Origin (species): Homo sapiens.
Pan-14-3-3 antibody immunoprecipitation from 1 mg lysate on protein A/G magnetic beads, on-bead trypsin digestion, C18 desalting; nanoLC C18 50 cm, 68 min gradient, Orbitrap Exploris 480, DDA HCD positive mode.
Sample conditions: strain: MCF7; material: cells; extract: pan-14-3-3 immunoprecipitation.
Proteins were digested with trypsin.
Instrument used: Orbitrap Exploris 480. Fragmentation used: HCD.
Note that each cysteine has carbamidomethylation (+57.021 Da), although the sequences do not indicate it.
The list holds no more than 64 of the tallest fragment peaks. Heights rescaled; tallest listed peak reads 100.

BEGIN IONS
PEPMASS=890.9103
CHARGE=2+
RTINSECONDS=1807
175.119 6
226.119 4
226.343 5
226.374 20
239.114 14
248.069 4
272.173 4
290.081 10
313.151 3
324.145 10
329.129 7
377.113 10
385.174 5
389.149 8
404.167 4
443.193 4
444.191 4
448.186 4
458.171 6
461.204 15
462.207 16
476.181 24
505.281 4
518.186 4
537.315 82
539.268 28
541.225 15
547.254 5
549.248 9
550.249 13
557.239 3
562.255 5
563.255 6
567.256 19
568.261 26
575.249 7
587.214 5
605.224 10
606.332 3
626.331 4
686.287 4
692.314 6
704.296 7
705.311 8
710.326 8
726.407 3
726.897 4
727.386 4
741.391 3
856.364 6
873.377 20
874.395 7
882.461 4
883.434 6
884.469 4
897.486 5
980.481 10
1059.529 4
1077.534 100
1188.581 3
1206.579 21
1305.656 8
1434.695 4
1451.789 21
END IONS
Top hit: VSCEVEPPGSSDPPAPR, 99%
Precursor error: -2.1 ppm | Share of listed intensity explained: 55% | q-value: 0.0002 | Measured neutral mass: 1779.806 Da | Order not fixed by the main ion series: V1-C3, G9-D12, P13-A15
Peaks accounted for: 1077.534: y11; 537.315: y5; 539.268: y11²⁺; 476.181: b4; 1206.579: y12; 541.225: internal-PPGSSD; 290.081: internal-CE; 980.481: y10; 377.113: internal-SCE; 389.149: internal-CEV; 1305.656: y13; 704.296: b6; 329.129: b3-H2O; 575.249: b5; 175.119: y1; 883.434: y9; 458.171: b4-H2O; 547.254: a5; 248.069: internal-SC; 272.173: y2; 1434.695: y14; 448.186: a4; 1059.529: y11-H2O; 686.287: b6-H2O; 557.239: b5-H2O; 1188.581: y12-H2O